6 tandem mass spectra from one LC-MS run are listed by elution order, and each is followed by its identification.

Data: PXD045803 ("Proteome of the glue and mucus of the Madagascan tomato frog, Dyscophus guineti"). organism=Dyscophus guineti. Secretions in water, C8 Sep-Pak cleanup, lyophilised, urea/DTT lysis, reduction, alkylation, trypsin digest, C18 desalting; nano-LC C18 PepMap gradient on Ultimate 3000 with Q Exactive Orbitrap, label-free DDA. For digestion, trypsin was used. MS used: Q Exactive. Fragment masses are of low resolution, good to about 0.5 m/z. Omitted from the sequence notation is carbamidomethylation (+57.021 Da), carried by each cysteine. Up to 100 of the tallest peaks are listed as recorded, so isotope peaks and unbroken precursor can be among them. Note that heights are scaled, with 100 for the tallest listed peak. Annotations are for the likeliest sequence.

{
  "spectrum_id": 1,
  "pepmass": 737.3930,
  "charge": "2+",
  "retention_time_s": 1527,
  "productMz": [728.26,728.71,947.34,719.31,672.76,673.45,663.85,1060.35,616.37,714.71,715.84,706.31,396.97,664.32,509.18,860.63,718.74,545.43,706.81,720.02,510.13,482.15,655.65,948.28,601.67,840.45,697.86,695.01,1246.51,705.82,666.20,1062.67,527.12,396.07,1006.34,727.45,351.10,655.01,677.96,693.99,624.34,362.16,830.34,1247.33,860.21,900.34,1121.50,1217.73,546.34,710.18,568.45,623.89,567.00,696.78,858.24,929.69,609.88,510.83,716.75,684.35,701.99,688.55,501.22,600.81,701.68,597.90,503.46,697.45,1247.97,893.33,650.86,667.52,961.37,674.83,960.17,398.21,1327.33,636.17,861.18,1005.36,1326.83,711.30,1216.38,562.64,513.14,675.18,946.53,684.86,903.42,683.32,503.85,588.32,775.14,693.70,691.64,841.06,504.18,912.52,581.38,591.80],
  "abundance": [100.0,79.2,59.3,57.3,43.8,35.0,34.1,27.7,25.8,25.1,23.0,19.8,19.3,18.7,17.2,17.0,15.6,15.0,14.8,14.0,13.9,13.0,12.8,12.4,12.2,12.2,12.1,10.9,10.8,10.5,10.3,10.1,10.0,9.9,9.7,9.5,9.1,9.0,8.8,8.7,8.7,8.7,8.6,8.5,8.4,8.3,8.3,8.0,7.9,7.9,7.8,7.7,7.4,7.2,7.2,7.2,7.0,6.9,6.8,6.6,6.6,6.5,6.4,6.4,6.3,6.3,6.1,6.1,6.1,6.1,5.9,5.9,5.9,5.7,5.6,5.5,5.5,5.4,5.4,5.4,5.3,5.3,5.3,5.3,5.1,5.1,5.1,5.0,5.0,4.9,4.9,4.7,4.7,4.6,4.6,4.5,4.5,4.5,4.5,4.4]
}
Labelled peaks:
- y5+, 545.43
- y6+, 616.37
- y8+, 860.63
- y9+, 947.34
- y10+, 1060.35
- y12+, 1246.51
- y13++, 673.45
- y7-H2O+, 727.45
- b5-H2O+, 509.18
- b8-H2O+, 840.45
- b9-NH3+, 912.52
- prec-H2O++, 728.26
- y9+ isotope, 948.28
- y12+ isotope, 1247.33
Possible sequences:
#1 QVSVISDEAPTTVK, 99%
Mods: none
Explained intensity: 28%
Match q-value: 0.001
Precursor neutral mass: 1472.771 Da

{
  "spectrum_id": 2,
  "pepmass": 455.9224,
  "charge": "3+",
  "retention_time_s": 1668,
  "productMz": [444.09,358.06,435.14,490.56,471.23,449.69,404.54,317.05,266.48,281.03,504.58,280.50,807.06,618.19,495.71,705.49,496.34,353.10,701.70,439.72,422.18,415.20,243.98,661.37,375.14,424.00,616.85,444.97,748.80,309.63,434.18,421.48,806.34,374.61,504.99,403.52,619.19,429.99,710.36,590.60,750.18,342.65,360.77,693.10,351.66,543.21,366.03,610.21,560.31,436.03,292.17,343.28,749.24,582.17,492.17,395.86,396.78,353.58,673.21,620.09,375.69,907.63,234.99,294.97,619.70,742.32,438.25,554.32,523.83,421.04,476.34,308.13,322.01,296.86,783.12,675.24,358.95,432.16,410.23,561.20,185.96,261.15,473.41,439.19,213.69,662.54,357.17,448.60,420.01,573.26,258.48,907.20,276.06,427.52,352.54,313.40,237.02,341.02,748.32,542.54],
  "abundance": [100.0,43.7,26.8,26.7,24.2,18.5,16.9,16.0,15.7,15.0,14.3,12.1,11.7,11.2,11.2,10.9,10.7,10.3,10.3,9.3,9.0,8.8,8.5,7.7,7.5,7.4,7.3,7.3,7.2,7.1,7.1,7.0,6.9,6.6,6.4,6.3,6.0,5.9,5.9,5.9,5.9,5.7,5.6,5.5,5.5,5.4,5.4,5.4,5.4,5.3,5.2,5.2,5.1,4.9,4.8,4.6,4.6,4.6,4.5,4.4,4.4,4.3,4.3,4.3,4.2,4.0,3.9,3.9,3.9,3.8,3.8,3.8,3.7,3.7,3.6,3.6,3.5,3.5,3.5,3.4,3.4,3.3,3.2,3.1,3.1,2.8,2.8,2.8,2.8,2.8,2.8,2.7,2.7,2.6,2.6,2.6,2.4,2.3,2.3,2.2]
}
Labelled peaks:
- y2+, 261.15
- y3+, 358.06
- y4+, 471.23
- y5+, 618.19
- y6+, 705.49
- y6++, 353.10
- y7+, 806.34
- b5+, 560.31
- b5++, 281.03
- b6+, 661.37
- b7+, 748.32
- b9++, 504.58
- y2-NH3+, 243.98
- b9-H2O++, 495.71
- b8-NH3++ or b8-H2O++, 439.72
- b4-NH3+ or y8-H2O++, 444.09
- y3+ isotope, 358.95
- y5+ isotope, 619.19
- b6+ isotope, 662.54
Possible sequences:
#1 GKQFVTSFLPNK, 99%
Mods: none
Explained intensity: 37%
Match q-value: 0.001
Precursor neutral mass: 1364.745 Da

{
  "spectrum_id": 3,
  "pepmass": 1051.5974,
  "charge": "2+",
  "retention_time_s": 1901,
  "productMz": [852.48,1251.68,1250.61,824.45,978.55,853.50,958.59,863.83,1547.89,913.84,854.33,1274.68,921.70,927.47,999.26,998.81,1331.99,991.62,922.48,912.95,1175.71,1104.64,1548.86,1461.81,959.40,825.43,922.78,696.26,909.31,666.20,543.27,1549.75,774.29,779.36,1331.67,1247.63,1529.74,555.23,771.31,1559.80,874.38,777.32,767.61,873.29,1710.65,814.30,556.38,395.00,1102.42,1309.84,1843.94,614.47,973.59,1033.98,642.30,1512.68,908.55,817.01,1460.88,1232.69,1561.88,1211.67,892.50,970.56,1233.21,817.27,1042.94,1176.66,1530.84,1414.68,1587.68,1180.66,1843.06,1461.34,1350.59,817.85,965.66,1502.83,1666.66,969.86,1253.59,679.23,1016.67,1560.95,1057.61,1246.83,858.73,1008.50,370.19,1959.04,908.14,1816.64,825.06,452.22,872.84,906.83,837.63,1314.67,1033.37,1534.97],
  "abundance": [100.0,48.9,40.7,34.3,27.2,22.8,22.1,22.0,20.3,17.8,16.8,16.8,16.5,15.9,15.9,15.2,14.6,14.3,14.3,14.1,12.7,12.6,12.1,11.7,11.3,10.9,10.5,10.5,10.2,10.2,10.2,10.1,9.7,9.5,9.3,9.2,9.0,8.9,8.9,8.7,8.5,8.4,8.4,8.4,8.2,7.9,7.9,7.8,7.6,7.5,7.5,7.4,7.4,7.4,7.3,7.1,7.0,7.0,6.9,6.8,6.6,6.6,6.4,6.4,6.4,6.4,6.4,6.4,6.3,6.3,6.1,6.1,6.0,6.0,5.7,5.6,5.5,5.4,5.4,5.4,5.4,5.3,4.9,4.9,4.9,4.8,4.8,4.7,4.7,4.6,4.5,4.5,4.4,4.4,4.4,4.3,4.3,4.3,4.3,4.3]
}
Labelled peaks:
- y5+, 555.23
- y7+, 771.31
- y9+, 927.47
- y12+, 1250.61
- y14+, 1460.88
- y15+, 1559.80
- y16++, 858.73
- y17++, 908.14
- y18++, 958.59
- b5+, 543.27
- b6+, 642.30
- b8+, 852.48
- b11+, 1175.71
- b12+, 1274.68
- b13+, 1331.67
- b15+, 1547.89
- b18+, 1843.06
- b19++, 978.55
- y12-H2O+, 1232.69
- b13-NH3+, 1314.67
- b15-H2O+, 1529.74
- a6+, 614.47
- a8+, 824.45
- b8+ isotope, 853.50
- b11+ isotope, 1176.66
- b15+ isotope, 1548.86
- y15+ isotope, 1560.95
- b18+ isotope, 1843.94
Possible sequences:
#1 GETVRVPIPPEVGSEPVVIK, 99%
Mods: none
Explained intensity: 41%
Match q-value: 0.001
Precursor neutral mass: 2101.180 Da

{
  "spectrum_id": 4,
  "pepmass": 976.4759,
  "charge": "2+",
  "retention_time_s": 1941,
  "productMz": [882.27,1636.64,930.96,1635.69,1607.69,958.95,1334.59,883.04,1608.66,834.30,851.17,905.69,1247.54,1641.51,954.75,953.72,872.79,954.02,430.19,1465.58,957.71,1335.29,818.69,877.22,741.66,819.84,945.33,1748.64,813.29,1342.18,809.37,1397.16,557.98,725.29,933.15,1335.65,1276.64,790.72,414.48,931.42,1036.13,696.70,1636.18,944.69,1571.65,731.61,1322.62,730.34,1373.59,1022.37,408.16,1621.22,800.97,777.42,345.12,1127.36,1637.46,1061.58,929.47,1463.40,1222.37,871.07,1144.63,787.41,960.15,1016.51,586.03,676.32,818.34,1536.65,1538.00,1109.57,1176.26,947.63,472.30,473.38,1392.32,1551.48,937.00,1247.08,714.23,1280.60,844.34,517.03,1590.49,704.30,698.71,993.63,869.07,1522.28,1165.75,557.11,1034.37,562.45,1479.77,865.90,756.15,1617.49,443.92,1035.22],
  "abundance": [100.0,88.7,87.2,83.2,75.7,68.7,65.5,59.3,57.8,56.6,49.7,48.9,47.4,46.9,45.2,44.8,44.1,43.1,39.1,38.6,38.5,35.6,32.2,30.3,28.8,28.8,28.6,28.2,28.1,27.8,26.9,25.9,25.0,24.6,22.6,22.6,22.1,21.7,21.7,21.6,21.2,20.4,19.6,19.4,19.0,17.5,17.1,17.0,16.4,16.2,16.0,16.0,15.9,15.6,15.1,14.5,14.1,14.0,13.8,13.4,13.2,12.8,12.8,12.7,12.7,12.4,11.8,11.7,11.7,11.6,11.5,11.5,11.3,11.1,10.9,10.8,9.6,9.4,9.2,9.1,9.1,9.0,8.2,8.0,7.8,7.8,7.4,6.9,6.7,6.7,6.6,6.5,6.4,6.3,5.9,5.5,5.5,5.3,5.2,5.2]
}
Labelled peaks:
- y3+, 345.12
- y8+, 730.34
- y11+, 1061.58
- y12+, 1247.54
- y13+, 1334.59
- y16+, 1635.69
- y16++, 818.69
- y17++, 882.27
- b9+, 1022.37
- b11+, 1222.37
- b14+, 1479.77
- b15+, 1536.65
- b16+, 1607.69
- b16-NH3+, 1590.49
- b16+ isotope, 1608.66
Possible sequences:
#1 GMKPGM[Oxidation]SWMSIGSLGAPTK, 90%
#2 GMKP[Oxidation]GMSWMSIGSLGAPTK, 5%
The fragments leave the site open.
Mods: oxidation on M6
Explained intensity: 23%
Precursor neutral mass: 1950.937 Da

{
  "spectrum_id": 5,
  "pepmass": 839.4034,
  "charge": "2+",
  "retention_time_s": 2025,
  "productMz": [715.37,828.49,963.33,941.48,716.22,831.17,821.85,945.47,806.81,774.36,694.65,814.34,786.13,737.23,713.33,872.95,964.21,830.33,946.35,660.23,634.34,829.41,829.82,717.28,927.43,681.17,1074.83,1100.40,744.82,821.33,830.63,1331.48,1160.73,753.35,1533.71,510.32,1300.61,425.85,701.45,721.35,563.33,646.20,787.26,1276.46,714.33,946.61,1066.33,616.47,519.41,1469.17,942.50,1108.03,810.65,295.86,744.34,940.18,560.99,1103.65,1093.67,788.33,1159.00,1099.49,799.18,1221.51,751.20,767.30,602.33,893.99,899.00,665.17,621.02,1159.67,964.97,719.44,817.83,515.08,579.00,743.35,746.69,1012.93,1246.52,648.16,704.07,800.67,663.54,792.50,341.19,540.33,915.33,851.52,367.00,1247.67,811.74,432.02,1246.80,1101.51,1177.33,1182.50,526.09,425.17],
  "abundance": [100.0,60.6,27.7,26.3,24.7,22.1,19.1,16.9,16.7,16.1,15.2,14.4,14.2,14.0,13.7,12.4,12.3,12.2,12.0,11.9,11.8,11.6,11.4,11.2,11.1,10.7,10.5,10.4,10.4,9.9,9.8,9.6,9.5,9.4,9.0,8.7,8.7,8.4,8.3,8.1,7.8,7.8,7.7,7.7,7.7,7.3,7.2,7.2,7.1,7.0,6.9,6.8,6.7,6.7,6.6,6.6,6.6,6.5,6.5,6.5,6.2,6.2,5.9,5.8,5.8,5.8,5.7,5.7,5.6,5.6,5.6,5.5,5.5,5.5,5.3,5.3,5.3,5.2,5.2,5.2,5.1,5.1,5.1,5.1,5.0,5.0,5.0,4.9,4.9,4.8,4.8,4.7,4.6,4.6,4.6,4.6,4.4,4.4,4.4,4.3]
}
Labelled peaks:
- y7+, 715.37
- y8+, 828.49
- y9+, 941.48
- y15++, 753.35
- b5+, 432.02
- b6+, 579.00
- b8+, 737.23
- b10+, 963.33
- b7-H2O+, 648.16
- b10-H2O+, 945.47
- prec-H2O++, 830.33
- y7+ isotope, 716.22
- y8+ isotope, 829.41
- y9+ isotope, 942.50
- b10-H2O+ isotope, 946.35
- b10+ isotope, 964.21
Possible sequences:
#1 GDSGDM[Oxidation]SAILPVDSLGK, 99%
Mods: oxidation on M6
Explained intensity: 35%
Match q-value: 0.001
Precursor neutral mass: 1676.792 Da

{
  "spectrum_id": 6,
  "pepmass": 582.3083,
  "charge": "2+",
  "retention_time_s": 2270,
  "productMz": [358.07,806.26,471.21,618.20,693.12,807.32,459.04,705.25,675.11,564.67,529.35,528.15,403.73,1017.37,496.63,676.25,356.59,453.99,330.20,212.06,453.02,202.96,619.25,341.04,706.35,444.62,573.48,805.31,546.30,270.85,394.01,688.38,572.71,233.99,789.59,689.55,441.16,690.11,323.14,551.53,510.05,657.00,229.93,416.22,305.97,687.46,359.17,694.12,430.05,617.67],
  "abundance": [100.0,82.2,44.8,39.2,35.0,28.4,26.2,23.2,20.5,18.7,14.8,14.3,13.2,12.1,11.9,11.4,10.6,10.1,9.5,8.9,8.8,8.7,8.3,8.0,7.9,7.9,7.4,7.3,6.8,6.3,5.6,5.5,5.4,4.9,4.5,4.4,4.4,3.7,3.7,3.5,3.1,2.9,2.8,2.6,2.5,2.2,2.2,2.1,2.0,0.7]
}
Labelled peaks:
- y4+, 471.21
- y5+, 618.20
- y6+, 705.25
- y7+, 806.26
- y7++, 403.73
- b4+, 459.04
- b6+, 693.12
- b9+, 1017.37
- b4-H2O+, 441.16
- b5-H2O+, 528.15
- b6-H2O+, 675.11
- y3+ or b3+, 358.07
- y8++ or y4-H2O+, 453.02
- y5+ isotope, 619.25
- b6-H2O+ isotope, 676.25
- b6+ isotope, 694.12
- y6+ isotope, 706.35
- y7+ isotope, 807.32
Possible sequences:
#1 [Gln->pyro-Glu]-QFVTSFLPNK, 99%
Mods: cyclisation to pyroglutamate on the N-terminus
Explained intensity: 71%
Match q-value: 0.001
Precursor neutral mass: 1162.602 Da